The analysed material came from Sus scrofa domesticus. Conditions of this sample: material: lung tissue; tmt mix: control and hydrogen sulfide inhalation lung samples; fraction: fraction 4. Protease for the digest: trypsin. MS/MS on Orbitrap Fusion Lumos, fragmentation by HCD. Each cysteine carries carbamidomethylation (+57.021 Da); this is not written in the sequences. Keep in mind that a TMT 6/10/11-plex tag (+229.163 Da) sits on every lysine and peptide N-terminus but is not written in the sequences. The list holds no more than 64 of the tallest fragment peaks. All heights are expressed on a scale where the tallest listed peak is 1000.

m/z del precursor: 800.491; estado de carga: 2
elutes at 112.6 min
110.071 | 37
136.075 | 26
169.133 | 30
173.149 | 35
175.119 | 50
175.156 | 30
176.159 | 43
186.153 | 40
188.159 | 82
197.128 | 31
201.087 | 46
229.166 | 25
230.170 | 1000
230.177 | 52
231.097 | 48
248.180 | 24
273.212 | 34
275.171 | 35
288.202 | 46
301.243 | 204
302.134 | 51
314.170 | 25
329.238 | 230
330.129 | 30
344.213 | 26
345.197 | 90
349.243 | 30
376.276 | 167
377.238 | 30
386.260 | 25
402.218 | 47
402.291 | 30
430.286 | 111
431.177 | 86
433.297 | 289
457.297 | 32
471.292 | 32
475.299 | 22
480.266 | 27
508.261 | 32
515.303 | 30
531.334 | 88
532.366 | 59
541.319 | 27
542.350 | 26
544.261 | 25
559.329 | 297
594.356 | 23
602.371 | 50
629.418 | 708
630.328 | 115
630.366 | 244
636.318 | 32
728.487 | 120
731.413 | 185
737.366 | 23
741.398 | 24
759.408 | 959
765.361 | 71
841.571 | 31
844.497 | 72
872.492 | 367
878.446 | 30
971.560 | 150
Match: VTEAEIVPVGK
Confidence in the match: 99%
Next best: -
Elemental formula: C67[13C]8H128N14[15N]2O21; Monoisotopic mass: 1598.9649 Da; Matched intensity: 81%; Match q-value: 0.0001; Observed mass: 1598.967 Da; Order not fixed by the main ion series: none
Peak assignments: internal VP-CO (169.133), internal VP (197.128), internal EA (201.087), whole tag (230.170), internal TE (231.097), a1 (301.243), internal TEA (302.134), internal AEI (314.170), b1 (329.238), internal EAE (330.129), y1 (376.276), a2 (402.291), b2 (430.286), internal TEAE (431.177), y2 (433.297), a3 (531.334), y3 (532.366), b3-H2O (541.319), b3 (559.329), a4 (602.371), y4 (629.418), b4 (630.366), y5 (728.487), a5 (731.413), b5-H2O (741.398), b5 (759.408), y6 (841.571), a6 (844.497), b6 (872.492), b7 (971.560)